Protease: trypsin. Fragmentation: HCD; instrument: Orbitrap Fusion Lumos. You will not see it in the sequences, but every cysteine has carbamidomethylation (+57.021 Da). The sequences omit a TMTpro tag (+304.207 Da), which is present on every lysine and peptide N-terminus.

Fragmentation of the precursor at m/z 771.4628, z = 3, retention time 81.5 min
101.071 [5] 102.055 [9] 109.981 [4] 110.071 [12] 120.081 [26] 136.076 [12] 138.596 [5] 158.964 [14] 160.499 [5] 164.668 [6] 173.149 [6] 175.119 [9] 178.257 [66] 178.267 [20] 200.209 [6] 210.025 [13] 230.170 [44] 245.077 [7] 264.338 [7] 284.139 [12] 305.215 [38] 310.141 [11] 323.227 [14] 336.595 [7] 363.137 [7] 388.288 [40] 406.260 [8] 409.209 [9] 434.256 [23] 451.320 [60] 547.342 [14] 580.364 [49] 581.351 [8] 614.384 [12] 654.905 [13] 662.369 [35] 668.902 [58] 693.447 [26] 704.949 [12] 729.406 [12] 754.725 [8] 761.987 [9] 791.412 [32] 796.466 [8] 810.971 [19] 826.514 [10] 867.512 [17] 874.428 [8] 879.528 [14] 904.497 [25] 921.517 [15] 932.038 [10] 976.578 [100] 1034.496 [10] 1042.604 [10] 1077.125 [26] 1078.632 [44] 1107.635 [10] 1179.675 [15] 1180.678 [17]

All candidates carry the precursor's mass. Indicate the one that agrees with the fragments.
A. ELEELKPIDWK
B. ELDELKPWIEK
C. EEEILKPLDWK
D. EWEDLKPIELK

B, sequence ELDELKPWIEK. Count of matched b and y ions: 3 for A, 12 for B, 2 for C and 3 for D.

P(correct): 0.99
Annotation: y1 +K at 451.320; y2 +E at 580.364; y3 +I at 693.447; y4 +W at 879.528; y5 +P at 976.578; y6 2+ +K at 704.949; b1 +E at 434.256; b2 +L at 547.342; b3 +D at 662.369; b4 +E at 791.412; b5 +L at 904.497; b6 2+ +K at 668.902; a1 at 406.260; imm. E at 102.055; cleaved tag at 305.215